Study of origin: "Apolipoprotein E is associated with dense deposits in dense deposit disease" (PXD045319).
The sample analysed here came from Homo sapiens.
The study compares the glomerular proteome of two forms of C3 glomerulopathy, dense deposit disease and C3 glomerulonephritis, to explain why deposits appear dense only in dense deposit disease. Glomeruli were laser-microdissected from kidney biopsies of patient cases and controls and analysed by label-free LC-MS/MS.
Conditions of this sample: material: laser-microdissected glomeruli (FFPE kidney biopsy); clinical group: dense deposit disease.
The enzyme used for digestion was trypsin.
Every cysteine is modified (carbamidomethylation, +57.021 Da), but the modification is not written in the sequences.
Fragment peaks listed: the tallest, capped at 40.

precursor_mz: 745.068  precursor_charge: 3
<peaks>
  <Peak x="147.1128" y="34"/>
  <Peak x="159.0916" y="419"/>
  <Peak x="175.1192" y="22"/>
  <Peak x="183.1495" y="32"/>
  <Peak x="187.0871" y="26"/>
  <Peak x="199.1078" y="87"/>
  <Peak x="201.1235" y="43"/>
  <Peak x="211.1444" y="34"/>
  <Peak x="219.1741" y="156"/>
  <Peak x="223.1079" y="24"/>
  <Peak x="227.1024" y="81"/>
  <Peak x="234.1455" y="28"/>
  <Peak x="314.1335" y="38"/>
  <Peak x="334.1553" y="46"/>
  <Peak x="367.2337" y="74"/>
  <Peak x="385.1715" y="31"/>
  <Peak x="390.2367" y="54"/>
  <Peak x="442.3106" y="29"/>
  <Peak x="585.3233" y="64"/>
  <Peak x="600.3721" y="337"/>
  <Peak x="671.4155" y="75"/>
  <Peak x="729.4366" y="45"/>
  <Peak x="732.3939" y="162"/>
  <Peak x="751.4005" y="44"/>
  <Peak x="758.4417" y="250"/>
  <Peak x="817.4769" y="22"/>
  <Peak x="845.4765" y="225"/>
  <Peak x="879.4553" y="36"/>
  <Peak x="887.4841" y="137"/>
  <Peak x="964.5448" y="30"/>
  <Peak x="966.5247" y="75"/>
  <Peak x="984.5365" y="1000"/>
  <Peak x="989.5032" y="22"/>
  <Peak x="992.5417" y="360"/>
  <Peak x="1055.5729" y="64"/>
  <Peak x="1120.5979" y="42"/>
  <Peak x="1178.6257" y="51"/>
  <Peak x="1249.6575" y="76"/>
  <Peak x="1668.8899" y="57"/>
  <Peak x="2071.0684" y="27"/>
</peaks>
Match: KEDLVFIFWAPESAPLK(fo)SK, probability 90%
Monoisotopic mass: 2232.1831 Da
Backbone bonds with an ion: 14 of 18
Measured neutral mass: 2232.182 Da
Peak annotations:
y_9: 984.5365
Imm-W: 159.0916
b_8: 992.5417
y_5: 600.3721
y_7: 758.4417
b_7: 845.4765
b_6: 732.3939
y_8: 887.4841
internal-PE-28: 199.1078
internal-PE: 227.1024
b_10: 1249.6575
y_6: 671.4155
y_9-18: 966.5247
internal-PLK(fo): 367.2337
y_10: 1055.5729
b_5: 585.3233
y_3: 390.2367
b_9: 1178.6257
internal-FW: 334.1553
y_13^2: 751.4005
internal-PES: 314.1335
y_1: 147.1128
internal-PL: 211.1444
internal-PL-28: 183.1495
internal-APES: 385.1715
a_8: 964.5448
y_2: 234.1455
b_3^2: 187.0871
a_7: 817.4769